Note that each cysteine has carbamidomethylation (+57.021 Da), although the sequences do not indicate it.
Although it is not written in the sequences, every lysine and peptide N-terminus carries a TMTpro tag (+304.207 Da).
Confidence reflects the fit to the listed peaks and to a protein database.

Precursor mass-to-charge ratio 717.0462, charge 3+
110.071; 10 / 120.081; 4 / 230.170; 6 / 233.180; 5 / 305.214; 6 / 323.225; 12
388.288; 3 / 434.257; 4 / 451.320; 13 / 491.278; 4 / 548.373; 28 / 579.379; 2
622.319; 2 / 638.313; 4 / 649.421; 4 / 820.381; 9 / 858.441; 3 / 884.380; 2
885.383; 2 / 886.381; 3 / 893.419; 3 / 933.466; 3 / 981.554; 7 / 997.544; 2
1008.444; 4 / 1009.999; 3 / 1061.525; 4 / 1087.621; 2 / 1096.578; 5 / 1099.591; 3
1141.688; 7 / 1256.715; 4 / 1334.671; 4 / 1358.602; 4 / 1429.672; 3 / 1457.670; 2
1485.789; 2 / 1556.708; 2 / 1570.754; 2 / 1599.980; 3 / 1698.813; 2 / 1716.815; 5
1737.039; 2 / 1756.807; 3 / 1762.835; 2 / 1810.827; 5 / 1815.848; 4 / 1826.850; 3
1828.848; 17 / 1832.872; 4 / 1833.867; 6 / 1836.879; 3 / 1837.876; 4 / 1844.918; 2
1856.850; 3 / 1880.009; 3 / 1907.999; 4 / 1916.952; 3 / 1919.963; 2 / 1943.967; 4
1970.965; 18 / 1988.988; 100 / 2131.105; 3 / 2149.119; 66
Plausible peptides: no reliable match

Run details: The material is from Rattus norvegicus. The sample was digested using trypsin. The instrument in this experiment was Q Exactive HF.